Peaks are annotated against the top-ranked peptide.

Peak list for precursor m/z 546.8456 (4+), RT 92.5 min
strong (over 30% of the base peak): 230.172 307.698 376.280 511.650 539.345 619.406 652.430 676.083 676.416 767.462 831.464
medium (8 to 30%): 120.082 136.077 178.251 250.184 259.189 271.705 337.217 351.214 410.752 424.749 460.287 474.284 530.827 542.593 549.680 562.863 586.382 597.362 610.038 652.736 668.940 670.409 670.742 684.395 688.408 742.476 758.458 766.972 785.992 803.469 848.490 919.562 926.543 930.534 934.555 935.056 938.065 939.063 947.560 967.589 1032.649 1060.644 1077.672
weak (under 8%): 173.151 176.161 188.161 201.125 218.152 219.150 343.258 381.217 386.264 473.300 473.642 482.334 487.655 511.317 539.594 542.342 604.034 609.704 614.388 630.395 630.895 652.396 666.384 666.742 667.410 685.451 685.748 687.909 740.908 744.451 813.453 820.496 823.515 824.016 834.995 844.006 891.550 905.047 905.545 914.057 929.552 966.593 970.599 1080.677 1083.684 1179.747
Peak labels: b9^3 511.650, y2 539.345, cleaved tag 230.172, y3 652.430, y4 767.462, b3^2 307.698, y1 376.280, y6^2 619.406, b5-NH3 831.464, y5^2 562.863, b4-NH3 684.395, b9^2 766.972, Imm-F 120.082, b6 947.560, a6 919.562, b3-NH3 597.362, internal-IK(tmt)D 586.382, b6^2 474.284, b6-NH3 930.534, y7^2 668.940, p-NH3^4 542.593, b7 1060.644, b9-NH3^2 758.458, y9^2 785.992, b5 848.490, a7 1032.649, Imm-Y 136.077, b5^2 424.749, b4^2 351.214, y8^2 742.476, b2^2 250.184, b7^2 530.827, b10^2+i 824.016, internal-K(tmt)D 473.300, b11^2+i 905.545, b6-H2O 929.552, a5 820.496, internal-VIK(tmt)D 685.451, p-H2O^4 542.342, b3 614.388, y10-NH3^2 834.995, b10^2 823.515, b11^2 905.047, b1 343.258, b2-NH3 482.334
Proposed peptides:
* (tmt)-LRDSFVIK(tmt)DLYK(tmt) (0.99)
Modifications: a TMT 6/10/11-plex tag on the N-terminus, a TMT 6/10/11-plex tag on K8 and a TMT 6/10/11-plex tag on K12
Chemical formula: C94[13C]12H173N20[15N]3O25
Precursor mass error: +11.3 ppm
Matched intensity: 61%
Bonds covered: 11 of 11
Precursor neutral mass: 2183.353 Da
Residues whose order the peaks leave open: none

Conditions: Taxonomy: Desulfitobacterium hafniense DCB-2. Experimental condition: strain: DCB-2; material: cells; extract: OFF-Gel peptide fraction; fraction: 11. The digesting enzyme was trypsin. Note that the data were acquired on Orbitrap Fusion Lumos with HCD fragmentation.